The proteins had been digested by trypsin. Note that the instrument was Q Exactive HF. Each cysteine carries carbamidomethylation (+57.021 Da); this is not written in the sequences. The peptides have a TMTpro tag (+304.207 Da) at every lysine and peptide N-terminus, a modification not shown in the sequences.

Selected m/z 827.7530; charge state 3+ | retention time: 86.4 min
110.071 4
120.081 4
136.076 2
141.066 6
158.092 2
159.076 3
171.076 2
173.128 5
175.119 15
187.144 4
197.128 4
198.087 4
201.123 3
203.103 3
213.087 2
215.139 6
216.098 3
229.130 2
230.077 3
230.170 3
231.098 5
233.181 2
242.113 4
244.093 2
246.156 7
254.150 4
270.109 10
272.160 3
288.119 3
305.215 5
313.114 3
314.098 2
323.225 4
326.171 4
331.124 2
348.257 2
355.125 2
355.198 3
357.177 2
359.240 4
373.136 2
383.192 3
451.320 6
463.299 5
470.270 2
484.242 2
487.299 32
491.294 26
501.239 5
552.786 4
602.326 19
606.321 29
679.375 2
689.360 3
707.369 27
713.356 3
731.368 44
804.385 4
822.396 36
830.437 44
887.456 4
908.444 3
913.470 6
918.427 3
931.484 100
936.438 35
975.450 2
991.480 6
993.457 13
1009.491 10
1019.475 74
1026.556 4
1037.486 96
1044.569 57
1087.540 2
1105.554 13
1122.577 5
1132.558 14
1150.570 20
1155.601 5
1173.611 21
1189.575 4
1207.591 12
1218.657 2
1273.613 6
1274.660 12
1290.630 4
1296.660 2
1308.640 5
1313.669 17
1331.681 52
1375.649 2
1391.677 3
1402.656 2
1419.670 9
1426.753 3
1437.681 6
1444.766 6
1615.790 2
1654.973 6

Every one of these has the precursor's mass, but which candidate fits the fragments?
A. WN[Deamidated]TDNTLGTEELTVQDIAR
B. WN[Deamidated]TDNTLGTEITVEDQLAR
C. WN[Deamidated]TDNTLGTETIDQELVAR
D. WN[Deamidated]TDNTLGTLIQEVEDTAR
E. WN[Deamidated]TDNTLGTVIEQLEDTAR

WN[Deamidated]TDNTLGTEITVEDQLAR, candidate B. b and y ion matches: 20 for A, 23 for B, 18 for C, 16 for D and 16 for E.

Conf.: firm
Identified fragments:
141.066	internal GT-H2O
158.092	y1-NH3
159.076	internal GT
173.128	internal TV-CO
175.119	y1
187.144	internal TL-CO
197.128	internal TL-H2O
198.087	internal NT-H2O
201.123	internal TV
203.103	internal TE-CO
213.087	internal TE-H2O
215.139	internal TL
216.098	internal NT
229.130	y2-NH3
230.077	internal DN
231.098	internal TE
244.093	internal DQ
246.156	y2
254.150	internal TLG-H2O
270.109	internal GTE-H2O
272.160	internal TLG
288.119	internal GTE
305.215	tag ion
313.114	internal TDN-H2O
331.124	internal TDN
355.125	internal EDQ-H2O
357.177	internal DQL
359.240	y3
373.136	internal EDQ
463.299	a1
470.270	y4-NH3
487.299	y4
491.294	b1
602.326	y5
606.321	b2
679.375	a3
689.360	b3-H2O
707.369	b3
713.356	y6-H2O
731.368	y6
804.385	b4-H2O
822.396	b4
830.437	y7
908.444	a5
913.470	y8-H2O
918.427	b5-H2O
931.484	y8
936.438	b5
1009.491	a6
1019.475	b6-H2O
1026.556	y9-H2O
1037.486	b6
1044.569	y9
1122.577	a7
1132.558	b7-H2O
1150.570	b7
1155.601	y10-H2O
1173.611	y10
1189.575	b8-H2O
1207.591	b8
1274.660	y11
1290.630	b9-H2O
1308.640	b9
1313.669	y12-H2O
1331.681	y12
1419.670	b10-H2O
1426.753	y13-H2O
1437.681	b10
1444.766	y13